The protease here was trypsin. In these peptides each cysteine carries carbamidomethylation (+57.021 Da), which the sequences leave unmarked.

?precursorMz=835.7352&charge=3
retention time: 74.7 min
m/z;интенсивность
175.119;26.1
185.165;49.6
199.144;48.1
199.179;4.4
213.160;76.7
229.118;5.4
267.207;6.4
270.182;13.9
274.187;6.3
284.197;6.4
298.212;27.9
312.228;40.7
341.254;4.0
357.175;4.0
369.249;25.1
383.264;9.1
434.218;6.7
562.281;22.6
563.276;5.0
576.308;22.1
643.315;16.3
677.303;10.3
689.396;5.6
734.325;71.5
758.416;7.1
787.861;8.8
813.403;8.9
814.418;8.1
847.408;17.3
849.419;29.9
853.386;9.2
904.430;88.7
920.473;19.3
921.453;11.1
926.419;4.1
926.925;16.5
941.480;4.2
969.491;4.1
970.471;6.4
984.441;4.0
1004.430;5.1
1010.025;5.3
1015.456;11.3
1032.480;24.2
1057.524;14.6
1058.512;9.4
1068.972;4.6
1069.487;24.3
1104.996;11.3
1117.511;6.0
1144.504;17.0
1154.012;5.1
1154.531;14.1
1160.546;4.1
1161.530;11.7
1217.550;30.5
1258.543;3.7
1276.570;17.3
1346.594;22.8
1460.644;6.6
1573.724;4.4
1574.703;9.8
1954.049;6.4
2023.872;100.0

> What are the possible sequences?
  VVVAIGDFMNIECHACIGGTSVR | probable, 90%

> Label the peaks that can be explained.
175.119  y1
199.144  b2
270.182  int(VVA)
274.187  y2
284.197  int(VAI)
298.212  b3
341.254  a4
357.175  int(NIE)
369.249  b4
383.264  int(VVAI)
576.308  y6
689.396  y7
849.419  y8
920.473  y9
926.419  y16++
1057.524  y10
1068.972  y19++
1217.550  y11
1346.594  y12
1573.724  y14
2023.872  y18
Probably mixed in: VLVIDEADNM[+15.9949]LDQQGLGDQCVR (3+), giving b2 213.160, b3 312.228, y3 434.218, y4 562.281, y5 677.303, y6 734.325, y7 847.408, y8 904.430, b9 969.491, y10 1160.546